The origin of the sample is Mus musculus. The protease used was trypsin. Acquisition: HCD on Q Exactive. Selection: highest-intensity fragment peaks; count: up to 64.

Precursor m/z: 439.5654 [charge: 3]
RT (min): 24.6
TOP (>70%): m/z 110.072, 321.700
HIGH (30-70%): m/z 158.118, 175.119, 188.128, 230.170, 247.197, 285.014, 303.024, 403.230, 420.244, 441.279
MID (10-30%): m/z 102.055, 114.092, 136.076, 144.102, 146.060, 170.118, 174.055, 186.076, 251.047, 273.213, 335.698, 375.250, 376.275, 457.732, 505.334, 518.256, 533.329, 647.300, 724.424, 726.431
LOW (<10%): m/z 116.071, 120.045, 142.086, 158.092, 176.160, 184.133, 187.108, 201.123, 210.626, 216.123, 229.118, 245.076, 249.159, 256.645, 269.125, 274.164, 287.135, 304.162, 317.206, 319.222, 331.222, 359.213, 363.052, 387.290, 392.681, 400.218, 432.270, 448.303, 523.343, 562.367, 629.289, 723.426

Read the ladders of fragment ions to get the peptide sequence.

Precursor record: m/z 439.5654 | charge 3+ | neutral mass 1315.674 Da.

y ions read from the C-terminal end; the starting point is water plus a proton (19.018):
y1 175.119: +156.101 = R
y2 304.162: +129.043 = E
y3 403.230: +99.068 = V
y4 518.256: +115.026 = D
y5 647.300: +129.044 = E
From the final y ion to the full peptide (MH+): 669.38 = an unassigned stretch

b series read N-terminus first; origin at a proton (1.007):
b1 420.244: +419.237 = W(+3.99) with the terminal +229.16
b2 533.329: +113.085 = L/I

From b 533.329, y 647.300 and the neutral mass: 137.06 = H

The peptide matched here is [TMT6plex]-W[Trp->Kynurenin]IHEDVER; its mass is calculated as 1315.672 Da. Telling L from I takes more than these masses.

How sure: 90%
Matched peaks:
175.119 → y1 +R
304.162 → y2 +E
403.230 → y3 +V
518.256 → y4 +D
647.300 → y5 +E
392.681 → y6++ +H
420.244 → b1 +[TMT6plex]-W[Trp->Kynurenin]
533.329 → b2 +I
335.698 → b3++ +H
400.218 → b4++ +E
457.732 → b5++ +D
158.092 → y1-NH3
287.135 → y2-NH3
629.289 → y5-H2O
505.334 → a2
102.055 → E immonium
110.072 → H immonium
230.170 → whole tag